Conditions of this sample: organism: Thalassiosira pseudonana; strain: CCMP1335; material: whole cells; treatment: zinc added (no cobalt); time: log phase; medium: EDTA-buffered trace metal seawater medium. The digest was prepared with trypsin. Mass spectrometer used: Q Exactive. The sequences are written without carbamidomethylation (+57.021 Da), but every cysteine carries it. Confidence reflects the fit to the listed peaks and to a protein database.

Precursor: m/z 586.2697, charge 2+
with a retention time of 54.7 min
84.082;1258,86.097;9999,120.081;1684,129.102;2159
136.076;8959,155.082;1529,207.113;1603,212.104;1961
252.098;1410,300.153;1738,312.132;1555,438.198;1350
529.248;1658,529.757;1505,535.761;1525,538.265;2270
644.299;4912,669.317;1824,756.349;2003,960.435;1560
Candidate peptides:
#1 NPGFSGGSYASK 90%
Theoretical neutral mass: 1170.5306 Da
Intensity explained: 50%
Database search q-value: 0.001
Peak annotations:
| m/z | ion |
|---|---|
| 669.317 | y7+ |
| 756.349 | y8+ |
| 960.435 | y10+ |
| 529.248 | y11++ |
| 212.104 | b2+ |
| 129.102 | y1-H2O+ |
| 252.098 | b3-NH3+ |
| 155.082 | internal PG |
| 84.082 | imm(K-NH3) |
| 120.081 | imm(F) |
| 136.076 | imm(Y) |